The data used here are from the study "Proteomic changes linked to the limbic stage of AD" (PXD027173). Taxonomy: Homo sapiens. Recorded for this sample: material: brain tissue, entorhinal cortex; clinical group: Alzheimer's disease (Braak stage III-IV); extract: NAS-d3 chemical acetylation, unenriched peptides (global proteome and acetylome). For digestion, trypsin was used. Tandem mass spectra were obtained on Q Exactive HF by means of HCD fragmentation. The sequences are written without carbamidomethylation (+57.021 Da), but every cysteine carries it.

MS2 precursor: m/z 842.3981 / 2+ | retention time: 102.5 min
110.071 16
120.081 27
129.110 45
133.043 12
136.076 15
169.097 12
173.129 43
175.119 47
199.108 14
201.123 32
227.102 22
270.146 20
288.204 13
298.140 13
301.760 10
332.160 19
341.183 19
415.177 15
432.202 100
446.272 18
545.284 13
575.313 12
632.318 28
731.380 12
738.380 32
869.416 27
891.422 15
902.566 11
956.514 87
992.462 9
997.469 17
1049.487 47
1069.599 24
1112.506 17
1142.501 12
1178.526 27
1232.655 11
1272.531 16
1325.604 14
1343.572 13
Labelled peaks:
175.119 → y1
432.202 → y3
545.284 → y4
632.318 → y5
731.380 → y6
891.422 → y7
992.462 → y8
1049.487 → y9
1178.526 → y10
1325.604 → y11
201.123 → b2
415.177 → y3-NH3
270.146 → b3-H2O
341.183 → b4-H2O
173.129 → a2
120.081 → immonium F
133.043 → immonium C(cam)
Candidate peptides:
1) SISAFEGTCVSIPCR | 99%
Modified residues: only the fixed ones
Calculated mass: 1682.7756 Da
Error: +3.6 ppm
Matched intensity: 50%
Backbone bonds with an ion: 11 of 14
Source protein: Myelin-associated glycoprotein (MAG, P20916)
Species: Homo sapiens
Peptide ends: one end was not made by the enzyme
Stretches of unproven order: S1-I2, S3-A4, P13-C14